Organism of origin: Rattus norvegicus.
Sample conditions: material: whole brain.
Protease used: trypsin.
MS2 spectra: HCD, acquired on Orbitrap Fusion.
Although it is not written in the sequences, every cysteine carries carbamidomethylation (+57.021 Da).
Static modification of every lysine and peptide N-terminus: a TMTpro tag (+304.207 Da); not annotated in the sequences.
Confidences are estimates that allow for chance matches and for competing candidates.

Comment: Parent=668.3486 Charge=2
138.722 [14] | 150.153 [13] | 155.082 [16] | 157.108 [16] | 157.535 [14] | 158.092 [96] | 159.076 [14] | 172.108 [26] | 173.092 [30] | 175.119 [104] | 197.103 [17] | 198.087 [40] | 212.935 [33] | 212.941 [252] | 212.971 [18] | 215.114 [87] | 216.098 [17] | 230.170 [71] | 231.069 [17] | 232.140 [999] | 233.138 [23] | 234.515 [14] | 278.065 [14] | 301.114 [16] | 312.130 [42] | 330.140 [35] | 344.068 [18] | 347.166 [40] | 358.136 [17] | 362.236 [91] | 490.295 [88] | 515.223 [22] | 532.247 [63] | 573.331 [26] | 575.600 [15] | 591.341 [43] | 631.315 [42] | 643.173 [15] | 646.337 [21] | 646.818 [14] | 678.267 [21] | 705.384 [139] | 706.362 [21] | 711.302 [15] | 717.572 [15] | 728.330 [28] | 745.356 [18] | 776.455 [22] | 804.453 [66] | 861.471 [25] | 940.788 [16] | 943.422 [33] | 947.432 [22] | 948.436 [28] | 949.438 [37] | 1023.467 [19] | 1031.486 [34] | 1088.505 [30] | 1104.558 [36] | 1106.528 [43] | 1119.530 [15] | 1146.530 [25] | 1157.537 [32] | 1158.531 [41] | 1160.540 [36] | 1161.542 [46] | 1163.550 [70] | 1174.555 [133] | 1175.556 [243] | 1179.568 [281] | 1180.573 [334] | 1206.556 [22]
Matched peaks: y(1) at 175.119, y(2) at 232.140, y(3) at 347.166, y(5) at 532.247, y(6) at 631.315, y(7) at 745.356, b(1) at 362.236, b(2) at 490.295, b(3) at 591.341, b(4) at 705.384, b(5) at 804.453, b(6) at 861.471, b(8) at 1104.558, y(1)-H2O at 157.108, y(1)-NH3 at 158.092, y(2)-NH3 at 215.114, y(3)-NH3 at 330.140, y(5)-NH3 at 515.223, y(7)-NH3 at 728.330, b(3)-H2O at 573.331, a(5) at 776.455, internal TN-H2O at 198.087, internal TN at 216.098, internal GQD at 301.114, internal GQDG at 358.136
Rank 1: GQTNVGQDGR (0.99)
PTMs: only the fixed ones
Molecular formula: C47[13C]7H91N17[15N]2O20
Theoretical neutral mass: 1334.6863 Da
Observed mass: 1334.683 Da
Residues whose order the peaks leave open: none